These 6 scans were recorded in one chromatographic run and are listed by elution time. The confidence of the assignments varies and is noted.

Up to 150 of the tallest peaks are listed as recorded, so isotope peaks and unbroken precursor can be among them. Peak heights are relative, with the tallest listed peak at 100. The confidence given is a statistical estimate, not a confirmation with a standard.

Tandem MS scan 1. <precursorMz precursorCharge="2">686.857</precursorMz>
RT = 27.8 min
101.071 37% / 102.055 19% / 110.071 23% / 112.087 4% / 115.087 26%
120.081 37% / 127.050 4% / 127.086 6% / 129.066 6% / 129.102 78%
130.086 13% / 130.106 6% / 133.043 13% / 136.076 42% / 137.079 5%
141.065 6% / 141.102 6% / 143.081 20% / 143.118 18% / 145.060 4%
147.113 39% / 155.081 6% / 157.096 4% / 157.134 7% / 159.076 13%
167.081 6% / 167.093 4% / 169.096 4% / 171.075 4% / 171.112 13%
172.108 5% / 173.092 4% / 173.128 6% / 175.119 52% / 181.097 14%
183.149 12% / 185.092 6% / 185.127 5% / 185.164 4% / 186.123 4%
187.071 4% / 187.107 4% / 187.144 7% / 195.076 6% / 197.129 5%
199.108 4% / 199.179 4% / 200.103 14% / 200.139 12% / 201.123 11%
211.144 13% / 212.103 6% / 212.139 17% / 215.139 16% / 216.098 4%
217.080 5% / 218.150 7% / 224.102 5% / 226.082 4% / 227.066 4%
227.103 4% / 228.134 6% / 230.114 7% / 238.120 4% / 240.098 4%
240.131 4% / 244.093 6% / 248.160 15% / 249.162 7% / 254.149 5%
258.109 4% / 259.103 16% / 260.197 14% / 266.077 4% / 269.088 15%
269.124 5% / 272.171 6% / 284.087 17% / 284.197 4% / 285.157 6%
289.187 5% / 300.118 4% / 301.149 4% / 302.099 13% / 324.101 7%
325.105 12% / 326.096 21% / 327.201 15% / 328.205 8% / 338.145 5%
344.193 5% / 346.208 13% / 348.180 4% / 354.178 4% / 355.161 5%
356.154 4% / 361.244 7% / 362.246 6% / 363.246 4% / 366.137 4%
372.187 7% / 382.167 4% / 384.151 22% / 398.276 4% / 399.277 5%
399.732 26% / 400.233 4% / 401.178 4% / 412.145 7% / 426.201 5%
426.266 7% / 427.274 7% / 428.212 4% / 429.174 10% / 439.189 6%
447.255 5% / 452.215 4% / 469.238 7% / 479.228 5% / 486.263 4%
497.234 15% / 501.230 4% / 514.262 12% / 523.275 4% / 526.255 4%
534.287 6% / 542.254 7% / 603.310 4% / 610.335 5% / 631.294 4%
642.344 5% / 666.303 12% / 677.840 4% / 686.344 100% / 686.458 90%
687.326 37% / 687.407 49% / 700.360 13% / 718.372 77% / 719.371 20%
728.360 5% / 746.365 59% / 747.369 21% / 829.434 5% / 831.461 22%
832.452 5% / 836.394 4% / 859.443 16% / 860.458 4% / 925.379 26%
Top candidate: AASGNIIPS[+27.9949]STGAAK [medium] or AASGNIIPSS[+27.9949]TGAAK [very low]
Interpreted peaks (best match): a2 115.087; y1-H2O 129.102; y1-NH3 130.086; y1-H2O+i 130.106; b2 143.081; y1 147.113; int. GAA 200.103; y2-H2O 200.139; y2-NH3 201.123; b3-H2O 212.103; int. ASG 216.098; y2 218.150; b3 230.114; int. SGN 259.103; b4-H2O 269.124; int. GNI 285.157; y3 289.187; int. PS[+27.9949]S 300.118; int. TGAA 301.149; y4 346.208; int. SGNI 372.187; b5-NH3 384.151; b5 401.178; y5 447.255; a6 486.263; b6-NH3 497.234; b6 514.262; y6 534.287; y8-H2O 728.360; y8 746.365; y8+i 747.369; y9 859.443

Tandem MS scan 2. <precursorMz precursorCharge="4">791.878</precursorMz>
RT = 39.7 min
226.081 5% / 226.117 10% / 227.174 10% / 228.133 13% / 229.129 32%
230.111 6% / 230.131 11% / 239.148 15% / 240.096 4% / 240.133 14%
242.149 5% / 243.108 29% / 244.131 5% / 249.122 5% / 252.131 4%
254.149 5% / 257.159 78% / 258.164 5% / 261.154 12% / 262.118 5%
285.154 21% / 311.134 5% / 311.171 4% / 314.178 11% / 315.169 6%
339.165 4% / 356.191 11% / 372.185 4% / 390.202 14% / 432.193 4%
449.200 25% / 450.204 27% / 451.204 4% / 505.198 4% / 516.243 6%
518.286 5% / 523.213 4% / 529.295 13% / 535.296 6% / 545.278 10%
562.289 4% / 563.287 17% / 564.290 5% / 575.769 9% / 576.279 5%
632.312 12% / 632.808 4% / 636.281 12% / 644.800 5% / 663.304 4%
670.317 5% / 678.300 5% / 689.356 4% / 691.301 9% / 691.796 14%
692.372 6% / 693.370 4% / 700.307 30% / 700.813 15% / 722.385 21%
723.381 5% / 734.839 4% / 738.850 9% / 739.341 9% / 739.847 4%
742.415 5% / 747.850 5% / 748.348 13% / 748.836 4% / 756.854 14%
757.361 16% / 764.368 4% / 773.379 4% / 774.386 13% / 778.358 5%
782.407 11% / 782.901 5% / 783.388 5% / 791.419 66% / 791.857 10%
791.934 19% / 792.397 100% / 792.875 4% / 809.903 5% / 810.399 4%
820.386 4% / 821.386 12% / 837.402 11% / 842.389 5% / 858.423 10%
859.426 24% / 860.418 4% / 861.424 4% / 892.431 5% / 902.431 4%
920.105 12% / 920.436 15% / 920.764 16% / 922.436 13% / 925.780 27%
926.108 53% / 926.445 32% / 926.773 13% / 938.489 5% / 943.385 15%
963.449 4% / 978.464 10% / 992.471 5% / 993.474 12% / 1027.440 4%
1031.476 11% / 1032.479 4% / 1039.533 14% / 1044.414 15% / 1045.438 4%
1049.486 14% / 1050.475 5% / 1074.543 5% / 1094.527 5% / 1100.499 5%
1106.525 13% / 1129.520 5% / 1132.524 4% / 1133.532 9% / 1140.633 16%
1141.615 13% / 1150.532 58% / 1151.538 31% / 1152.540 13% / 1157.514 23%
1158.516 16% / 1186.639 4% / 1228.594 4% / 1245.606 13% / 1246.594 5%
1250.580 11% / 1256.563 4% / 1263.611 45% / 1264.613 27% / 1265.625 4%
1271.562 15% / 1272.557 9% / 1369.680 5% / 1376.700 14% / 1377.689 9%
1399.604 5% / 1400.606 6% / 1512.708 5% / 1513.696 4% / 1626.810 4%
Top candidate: [+57.0215]-GAGVGGGNDEREQTLNQLLTEMDGFKENK [very low] or GAGVGGGNDEREQTLNQLLTE[+57.0215]MDGFKENK [very low] or GAGVGGGNDEREQTLNQLLTEM[+57.0215]DGFKENK [very low]
Interpreted peaks (best match): b3 243.108; y2-NH3 244.131; y2 261.154; y3-H2O 372.185; y3 390.202; y4 518.286; y6 722.385; y6+i 723.381; y7-NH3 820.386; y7 837.402; b26³⁺ 925.780; b26³⁺+i 926.108; b26³⁺+2i 926.445; b26³⁺+3i 926.773; b11 1027.440; b24²⁺ 1250.580

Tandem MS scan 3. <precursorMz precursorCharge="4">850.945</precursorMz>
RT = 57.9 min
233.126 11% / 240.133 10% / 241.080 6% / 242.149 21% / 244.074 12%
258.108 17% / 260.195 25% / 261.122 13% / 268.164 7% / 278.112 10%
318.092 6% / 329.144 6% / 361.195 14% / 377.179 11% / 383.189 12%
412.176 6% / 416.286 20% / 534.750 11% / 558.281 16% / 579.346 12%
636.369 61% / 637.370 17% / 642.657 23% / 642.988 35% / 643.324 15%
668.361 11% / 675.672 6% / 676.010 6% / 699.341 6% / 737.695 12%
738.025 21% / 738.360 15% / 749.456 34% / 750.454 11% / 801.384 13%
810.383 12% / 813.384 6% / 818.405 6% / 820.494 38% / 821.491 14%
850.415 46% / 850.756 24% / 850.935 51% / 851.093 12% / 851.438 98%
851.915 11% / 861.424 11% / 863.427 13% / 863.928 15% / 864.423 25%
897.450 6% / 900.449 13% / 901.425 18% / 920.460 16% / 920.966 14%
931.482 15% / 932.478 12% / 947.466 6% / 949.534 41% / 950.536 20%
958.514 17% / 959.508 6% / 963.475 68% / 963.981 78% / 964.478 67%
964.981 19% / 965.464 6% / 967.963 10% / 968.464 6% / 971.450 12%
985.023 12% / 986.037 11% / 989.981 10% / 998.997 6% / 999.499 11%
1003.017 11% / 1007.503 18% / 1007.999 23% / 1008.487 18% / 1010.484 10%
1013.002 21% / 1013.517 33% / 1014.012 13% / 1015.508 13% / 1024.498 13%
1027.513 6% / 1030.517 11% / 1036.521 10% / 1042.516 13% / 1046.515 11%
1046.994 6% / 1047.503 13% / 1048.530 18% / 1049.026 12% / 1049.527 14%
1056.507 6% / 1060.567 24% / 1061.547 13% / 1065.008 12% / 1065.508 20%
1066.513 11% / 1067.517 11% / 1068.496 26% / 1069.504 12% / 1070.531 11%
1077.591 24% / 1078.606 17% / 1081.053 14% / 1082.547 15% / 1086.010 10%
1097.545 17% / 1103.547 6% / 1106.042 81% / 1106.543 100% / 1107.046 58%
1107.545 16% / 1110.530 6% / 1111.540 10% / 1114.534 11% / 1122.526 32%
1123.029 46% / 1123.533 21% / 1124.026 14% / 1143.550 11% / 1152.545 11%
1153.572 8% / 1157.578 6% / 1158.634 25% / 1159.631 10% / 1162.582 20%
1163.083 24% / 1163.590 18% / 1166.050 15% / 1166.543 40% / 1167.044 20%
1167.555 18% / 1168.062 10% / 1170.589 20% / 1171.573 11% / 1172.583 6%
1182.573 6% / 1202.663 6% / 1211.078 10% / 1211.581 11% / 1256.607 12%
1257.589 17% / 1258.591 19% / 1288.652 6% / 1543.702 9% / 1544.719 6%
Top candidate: APAD[+57.0215]KKPVAFVFHGGSGSDVADIQEAIGYGVIK [low] or [+57.0215]-APADKKPVAFVFHGGSGSDVADIQEAIGYGVIK [very low] or APADKKPVAFVFH[+57.0215]GGSGSDVADIQEAIGYGVIK [very low]
Interpreted peaks (best match): b3 240.133; int. AIG 242.149; y2 260.195; int. PVA 268.164; int. GYG 278.112; int. QEA 329.144; int. GYGV 377.179; b4 412.176; y4 416.286; y5 579.346; y6 636.369; y6+i 637.370; b19³⁺ 642.657; b19³⁺+i 642.988; b19³⁺+2i 643.324; b6 668.361; b20³⁺ 675.672; b20³⁺+i 676.010; b21³⁺ 699.341; b22³⁺ 737.695; b22³⁺+i 738.025; b22³⁺+2i 738.360; y7 749.456; y7+i 750.454; y8 820.494; y8+i 821.491; parent⁴⁺ 850.935; y9 949.534; y9+i 950.536; b19²⁺ 963.475; b19²⁺+i 963.981; b19²⁺+2i 964.478; b19²⁺+3i 964.981; b20²⁺ 1013.002; b21²⁺ 1048.530; b21²⁺+i 1049.026; b21²⁺+2i 1049.527; y10-NH3 1060.567; y10 1077.591; b22-NH3²⁺ 1097.545; b22²⁺ 1106.042; b22²⁺+i 1106.543; b22²⁺+2i 1107.046; b22²⁺+3i 1107.545; y22²⁺ 1110.530; b23-H2O²⁺ 1153.572; b23²⁺ 1162.582; b23²⁺+i 1163.083; b23²⁺+2i 1163.590; y12-NH3 1288.652

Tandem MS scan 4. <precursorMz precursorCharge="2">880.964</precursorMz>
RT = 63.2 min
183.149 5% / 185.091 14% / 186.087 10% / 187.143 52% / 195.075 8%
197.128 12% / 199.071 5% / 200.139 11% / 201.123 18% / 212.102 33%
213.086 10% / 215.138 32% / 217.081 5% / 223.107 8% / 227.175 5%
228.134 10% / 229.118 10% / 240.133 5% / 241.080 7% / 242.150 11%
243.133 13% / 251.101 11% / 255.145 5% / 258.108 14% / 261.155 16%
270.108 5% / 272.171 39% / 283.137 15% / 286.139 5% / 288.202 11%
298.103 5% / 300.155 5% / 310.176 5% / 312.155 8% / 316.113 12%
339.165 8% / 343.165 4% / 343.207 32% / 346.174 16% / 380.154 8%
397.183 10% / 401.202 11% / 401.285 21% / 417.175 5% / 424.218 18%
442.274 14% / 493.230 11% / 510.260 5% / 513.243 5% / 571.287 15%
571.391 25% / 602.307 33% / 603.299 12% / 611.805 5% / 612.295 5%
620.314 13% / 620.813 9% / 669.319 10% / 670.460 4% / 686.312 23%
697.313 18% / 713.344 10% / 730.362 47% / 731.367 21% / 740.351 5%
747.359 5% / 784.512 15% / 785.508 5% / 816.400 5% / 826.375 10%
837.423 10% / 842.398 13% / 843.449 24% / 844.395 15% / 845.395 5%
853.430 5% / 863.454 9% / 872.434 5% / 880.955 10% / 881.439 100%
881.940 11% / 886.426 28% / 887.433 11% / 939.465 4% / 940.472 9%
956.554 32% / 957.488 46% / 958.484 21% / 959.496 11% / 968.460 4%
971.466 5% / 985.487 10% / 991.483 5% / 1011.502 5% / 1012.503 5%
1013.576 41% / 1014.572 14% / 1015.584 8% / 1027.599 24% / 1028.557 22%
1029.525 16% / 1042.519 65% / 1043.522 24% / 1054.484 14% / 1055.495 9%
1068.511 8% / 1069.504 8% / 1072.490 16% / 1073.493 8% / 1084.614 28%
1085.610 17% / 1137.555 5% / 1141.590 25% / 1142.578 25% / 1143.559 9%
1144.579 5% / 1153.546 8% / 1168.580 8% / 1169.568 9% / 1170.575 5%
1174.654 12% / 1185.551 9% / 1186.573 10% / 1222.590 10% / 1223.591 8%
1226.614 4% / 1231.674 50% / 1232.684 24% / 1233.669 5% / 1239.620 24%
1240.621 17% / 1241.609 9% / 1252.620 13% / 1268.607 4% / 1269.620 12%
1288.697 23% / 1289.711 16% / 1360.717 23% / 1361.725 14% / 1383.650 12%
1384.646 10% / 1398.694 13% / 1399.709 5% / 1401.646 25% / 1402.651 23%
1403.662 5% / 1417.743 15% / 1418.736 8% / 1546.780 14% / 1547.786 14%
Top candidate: TLE[+57.0215]EGFAGDNVGILLR [medium]
Interpreted peaks: a2 187.143; b2-H2O 197.128; b2 215.138; y2 288.202; b3 401.202; y3 401.285; y5 571.391; y6 670.460; parent²⁺ 880.955; y9 956.554; y11 1174.654; y12 1231.674; y12+i 1232.684; y13 1360.717; y13+i 1361.725; y14 1546.780; y14+i 1547.786

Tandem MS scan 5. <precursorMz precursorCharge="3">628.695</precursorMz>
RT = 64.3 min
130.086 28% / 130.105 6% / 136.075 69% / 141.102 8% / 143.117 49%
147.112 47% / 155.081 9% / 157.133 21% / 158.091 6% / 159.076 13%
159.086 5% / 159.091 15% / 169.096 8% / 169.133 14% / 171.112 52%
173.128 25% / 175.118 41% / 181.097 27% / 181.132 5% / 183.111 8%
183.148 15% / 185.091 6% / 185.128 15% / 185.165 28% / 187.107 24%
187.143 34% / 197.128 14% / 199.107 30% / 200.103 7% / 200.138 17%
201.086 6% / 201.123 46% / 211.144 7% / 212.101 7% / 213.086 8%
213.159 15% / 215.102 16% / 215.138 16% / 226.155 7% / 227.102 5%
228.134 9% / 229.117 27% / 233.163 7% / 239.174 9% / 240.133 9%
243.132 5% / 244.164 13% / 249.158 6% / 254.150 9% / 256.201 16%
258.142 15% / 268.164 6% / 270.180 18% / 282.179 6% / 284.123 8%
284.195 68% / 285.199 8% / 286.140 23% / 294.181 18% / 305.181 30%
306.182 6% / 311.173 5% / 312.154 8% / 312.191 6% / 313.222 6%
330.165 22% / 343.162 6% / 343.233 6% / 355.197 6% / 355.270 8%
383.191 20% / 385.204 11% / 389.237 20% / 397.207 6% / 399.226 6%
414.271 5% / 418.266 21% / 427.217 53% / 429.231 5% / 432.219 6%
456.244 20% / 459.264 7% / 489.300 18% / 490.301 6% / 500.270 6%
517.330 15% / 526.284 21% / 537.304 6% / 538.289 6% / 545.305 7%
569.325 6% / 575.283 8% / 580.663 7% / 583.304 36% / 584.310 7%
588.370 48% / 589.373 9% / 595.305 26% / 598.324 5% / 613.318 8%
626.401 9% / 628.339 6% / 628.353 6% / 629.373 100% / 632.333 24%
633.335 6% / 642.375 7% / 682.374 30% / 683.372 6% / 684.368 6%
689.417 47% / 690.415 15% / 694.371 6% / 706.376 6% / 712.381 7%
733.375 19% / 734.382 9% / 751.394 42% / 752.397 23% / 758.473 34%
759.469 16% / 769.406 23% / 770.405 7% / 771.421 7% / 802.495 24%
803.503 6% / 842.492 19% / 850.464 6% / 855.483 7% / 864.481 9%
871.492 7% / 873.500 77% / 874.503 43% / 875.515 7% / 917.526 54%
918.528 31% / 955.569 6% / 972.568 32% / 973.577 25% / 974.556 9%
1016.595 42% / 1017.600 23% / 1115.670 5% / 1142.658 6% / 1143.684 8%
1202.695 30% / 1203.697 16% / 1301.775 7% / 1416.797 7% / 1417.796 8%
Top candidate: [+57.0215]-VPTIDVSVVDLTAKLEK [fairly high]
Elemental formula: C84H146N20O28 | Theoretical neutral mass: 1883.0615 Da | Order not shown by the fragments: L15-E16
Interpreted peaks: y1-NH3 130.086; y1 147.112; a2 226.155; b2 254.150; y2-H2O 258.142; int. PTI-H2O 294.181; int. TID-H2O 312.154; int. PTI 312.191; int. AKL 313.222; int. TID 330.165; b3 355.197; y3 389.237; int. LTAK 414.271; int. PTID 427.217; int. TIDV 429.231; y8²⁺ 459.264; y4 517.330; int. PTIDV 526.284; b5 583.304; b5+i 584.310; y5 588.370; y5+i 589.373; int. PTIDVS 613.318; y12-H2O²⁺ 642.375; b6 682.374; b6+i 683.372; y6 689.417; y6+i 690.415; b7-H2O 751.394; b7-H2O+i 752.397; b7 769.406; b7+i 770.405; y7 802.495; y7+i 803.503; b8-H2O 850.464; y16-H2O²⁺ 855.483; y16²⁺ 864.481; y8 917.526; y8+i 918.528; y9 1016.595; y9+i 1017.600; y10 1115.670; y11 1202.695; y11+i 1203.697; y12 1301.775; y13 1416.797; y13+i 1417.796

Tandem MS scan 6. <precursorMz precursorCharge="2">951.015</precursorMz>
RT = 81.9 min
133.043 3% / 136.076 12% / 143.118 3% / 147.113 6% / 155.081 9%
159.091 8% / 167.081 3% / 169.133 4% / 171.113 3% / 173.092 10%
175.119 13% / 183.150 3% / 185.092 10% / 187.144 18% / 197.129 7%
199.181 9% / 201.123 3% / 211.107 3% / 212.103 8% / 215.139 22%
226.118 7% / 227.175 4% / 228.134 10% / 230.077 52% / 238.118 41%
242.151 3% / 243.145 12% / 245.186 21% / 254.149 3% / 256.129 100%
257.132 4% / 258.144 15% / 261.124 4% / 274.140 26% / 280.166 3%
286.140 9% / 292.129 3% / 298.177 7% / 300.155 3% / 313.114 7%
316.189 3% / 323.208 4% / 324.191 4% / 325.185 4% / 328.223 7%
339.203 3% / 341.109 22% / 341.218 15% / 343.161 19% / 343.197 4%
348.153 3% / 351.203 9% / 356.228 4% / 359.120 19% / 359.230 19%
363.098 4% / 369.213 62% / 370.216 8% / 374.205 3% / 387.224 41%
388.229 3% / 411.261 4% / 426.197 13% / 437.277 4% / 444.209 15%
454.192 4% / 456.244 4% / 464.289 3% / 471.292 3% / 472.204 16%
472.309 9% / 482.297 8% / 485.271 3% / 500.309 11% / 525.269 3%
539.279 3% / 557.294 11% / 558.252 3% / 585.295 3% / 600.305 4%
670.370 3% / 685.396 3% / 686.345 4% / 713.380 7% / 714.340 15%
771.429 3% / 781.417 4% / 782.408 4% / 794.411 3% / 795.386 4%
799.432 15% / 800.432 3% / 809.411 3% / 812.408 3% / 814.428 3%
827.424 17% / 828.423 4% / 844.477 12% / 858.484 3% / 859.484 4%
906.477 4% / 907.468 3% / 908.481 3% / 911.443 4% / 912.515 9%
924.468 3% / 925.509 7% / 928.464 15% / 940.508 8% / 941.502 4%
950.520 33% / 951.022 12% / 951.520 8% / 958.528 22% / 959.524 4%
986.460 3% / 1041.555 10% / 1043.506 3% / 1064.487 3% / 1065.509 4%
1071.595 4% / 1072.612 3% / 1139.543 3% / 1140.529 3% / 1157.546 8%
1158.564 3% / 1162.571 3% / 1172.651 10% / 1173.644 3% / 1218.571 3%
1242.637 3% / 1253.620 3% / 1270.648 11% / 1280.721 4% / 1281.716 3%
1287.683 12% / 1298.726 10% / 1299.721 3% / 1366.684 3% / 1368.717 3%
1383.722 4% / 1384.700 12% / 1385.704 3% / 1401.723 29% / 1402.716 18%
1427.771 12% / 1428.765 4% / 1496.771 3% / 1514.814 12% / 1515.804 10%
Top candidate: ATTLINDTINKLEGD[+57.0215]LL [medium]
Interpreted peaks: b2-H2O 155.081; b2 173.092; int. TL-CO 187.144; int. TL-H2O 197.129; int. TL 215.139; y2-H2O 227.175; int. IN 228.134; int. ND 230.077; int. NK 243.145; y2 245.186; b3-H2O 256.129; b3-H2O+i 257.132; int. D[+57.0215]L-CO 258.144; b3 274.140; int. D[+57.0215]L 286.140; int. TTL-H2O 298.177; int. LEG 300.155; int. TTL 316.189; int. TLI 328.223; int. EGD[+57.0215]-H2O 341.109; int. LIN 341.218; int. IND 343.161; int. INK 356.228; int. EGD[+57.0215] 359.120; a4 359.230; b4-H2O 369.213; b4-H2O+i 370.216; b4 387.224; b4+i 388.229; int. INDT 444.209; y4-H2O 456.244; int. LEGD[+57.0215] 472.204; a5 472.309; b5-H2O 482.297; int. NKLE 485.271; b5 500.309; b8-H2O 812.408; y7 844.477; y8-H2O 940.508; y8 958.528; y8+i 959.524; y9 1071.595; y10 1172.651; y10+i 1173.644; y11-NH3 1270.648; b12-H2O 1280.721; b12-H2O+i 1281.716; y11 1287.683; b12 1298.726; b12+i 1299.721; y12-H2O 1383.722; y12-NH3 1384.700; y12-NH3+i 1385.704; y12 1401.723; y12+i 1402.716; b13 1427.771; b13+i 1428.765; y13 1514.814; y13+i 1515.804

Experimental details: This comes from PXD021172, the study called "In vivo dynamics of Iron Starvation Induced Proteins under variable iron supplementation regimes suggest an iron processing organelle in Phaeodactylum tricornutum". Sample origin: Phaeodactylum tricornutum. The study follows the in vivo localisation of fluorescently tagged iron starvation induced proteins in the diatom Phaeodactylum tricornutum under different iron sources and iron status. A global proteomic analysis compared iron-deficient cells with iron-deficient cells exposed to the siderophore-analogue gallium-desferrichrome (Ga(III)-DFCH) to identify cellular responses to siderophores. Sample details: material: cells. Protein digestion was performed with trypsin. The mass spectrometer used for acquisition was Q Exactive Plus.